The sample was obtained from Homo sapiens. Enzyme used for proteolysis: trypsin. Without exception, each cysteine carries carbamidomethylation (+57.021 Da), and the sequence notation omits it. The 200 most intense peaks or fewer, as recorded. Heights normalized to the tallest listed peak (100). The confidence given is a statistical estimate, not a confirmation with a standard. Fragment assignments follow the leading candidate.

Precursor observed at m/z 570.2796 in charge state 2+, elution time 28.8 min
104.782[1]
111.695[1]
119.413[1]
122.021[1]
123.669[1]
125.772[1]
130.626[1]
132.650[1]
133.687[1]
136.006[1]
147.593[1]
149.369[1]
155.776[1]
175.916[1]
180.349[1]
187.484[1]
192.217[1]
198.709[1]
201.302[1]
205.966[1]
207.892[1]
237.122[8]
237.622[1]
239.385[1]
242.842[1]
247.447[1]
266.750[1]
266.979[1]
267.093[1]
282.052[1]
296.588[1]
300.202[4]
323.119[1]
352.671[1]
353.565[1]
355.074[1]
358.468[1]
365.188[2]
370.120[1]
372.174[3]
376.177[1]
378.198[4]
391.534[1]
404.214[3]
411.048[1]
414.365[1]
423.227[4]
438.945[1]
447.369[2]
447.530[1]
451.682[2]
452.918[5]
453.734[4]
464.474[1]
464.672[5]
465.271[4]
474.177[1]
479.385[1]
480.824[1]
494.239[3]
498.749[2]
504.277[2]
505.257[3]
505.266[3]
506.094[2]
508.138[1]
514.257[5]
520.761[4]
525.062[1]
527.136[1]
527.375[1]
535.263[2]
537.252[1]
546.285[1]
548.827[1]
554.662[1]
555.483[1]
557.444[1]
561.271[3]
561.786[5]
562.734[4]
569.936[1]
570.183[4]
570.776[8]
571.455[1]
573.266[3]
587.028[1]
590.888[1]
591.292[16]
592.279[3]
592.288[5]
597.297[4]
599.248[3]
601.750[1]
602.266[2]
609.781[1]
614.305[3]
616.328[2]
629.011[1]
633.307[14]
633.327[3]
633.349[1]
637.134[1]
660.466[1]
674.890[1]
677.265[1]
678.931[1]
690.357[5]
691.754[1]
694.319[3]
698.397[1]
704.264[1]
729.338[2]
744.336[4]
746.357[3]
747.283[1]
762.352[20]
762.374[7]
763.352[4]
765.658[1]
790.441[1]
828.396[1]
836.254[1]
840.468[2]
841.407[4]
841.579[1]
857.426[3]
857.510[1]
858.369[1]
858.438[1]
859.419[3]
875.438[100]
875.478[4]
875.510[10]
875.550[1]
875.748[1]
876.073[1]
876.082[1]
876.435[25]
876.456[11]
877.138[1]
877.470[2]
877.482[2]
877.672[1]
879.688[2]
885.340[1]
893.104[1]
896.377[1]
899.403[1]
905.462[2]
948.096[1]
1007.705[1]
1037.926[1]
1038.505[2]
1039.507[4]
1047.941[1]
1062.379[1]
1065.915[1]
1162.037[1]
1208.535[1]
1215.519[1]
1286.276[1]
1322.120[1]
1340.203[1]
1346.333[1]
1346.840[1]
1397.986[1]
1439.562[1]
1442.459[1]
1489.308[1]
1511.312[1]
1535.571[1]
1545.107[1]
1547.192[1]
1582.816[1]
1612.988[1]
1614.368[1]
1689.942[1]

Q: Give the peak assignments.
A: 237.122 a(2), 372.174 int LEE, 378.198 b(3), 561.271 p-H2O++, 633.307 y(5), 744.336 y(6)-H2O, 762.352 y(6), 763.352 y(6) M+1, 857.426 y(7)-H2O, 875.438 y(7), 1038.505 y(8)

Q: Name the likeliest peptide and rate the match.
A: TYLEEELDK
Certainty: highly likely

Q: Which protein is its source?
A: Kynureninase (KYNU, Q16719), residues 85 to 93.

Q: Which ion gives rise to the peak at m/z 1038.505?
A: m/z 1038.505 represents y(8), namely the last 8 residues (YLEEELDK), charge 1+.

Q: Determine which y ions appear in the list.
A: y5, y6, y7 and y8.